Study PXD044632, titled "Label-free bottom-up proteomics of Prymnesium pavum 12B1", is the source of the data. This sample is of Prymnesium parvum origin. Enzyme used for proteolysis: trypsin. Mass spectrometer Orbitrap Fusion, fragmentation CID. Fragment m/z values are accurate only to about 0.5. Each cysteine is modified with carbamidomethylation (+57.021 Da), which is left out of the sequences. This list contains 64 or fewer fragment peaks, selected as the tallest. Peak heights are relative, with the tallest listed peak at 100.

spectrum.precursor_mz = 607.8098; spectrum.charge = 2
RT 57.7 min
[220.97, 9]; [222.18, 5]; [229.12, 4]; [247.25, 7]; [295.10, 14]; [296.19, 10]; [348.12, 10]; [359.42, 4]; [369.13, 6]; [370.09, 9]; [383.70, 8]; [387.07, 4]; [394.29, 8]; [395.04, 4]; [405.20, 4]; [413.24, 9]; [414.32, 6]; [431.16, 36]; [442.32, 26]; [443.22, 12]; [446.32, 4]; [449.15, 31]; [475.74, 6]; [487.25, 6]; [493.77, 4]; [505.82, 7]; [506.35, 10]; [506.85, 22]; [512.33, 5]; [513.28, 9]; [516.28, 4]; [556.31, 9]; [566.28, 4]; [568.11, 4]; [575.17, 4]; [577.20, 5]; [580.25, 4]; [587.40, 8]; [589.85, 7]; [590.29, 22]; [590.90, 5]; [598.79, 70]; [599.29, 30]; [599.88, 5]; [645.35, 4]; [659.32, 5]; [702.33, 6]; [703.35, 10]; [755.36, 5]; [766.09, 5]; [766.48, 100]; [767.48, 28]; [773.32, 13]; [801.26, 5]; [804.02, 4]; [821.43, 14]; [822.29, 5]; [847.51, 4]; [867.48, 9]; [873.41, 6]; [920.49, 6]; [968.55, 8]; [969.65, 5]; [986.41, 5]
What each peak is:
b3: 348.12
y7++: 383.70
b4-H2O: 431.16
y4: 442.32
b4: 449.15
y5: 556.31
prec-H2O++: 598.79
b6: 659.32
b7-H2O: 755.36
y7: 766.48
y7 isotope: 767.48
b7: 773.32
y8: 867.48
y9: 968.55
y9 isotope: 969.65
Putative peptide: MDTTPLNPVAR
Probability correct: 99%
Also possible: none in contention
Formula: C51H87N15O17S; Theoretical neutral mass: 1213.6125 Da; Precursor mass error: -6.1 ppm; Matched intensity: 50%; Backbone bonds with an ion: 5 of 10; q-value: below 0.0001; Source protein: Protein kinase domain-containing protein (AB1Y20_004822, A0AB34IY53); Residues: 53-63; Measured neutral mass: 1213.605 Da; Residues the ladder does not order: M1-D2, P5-L6, P8-R11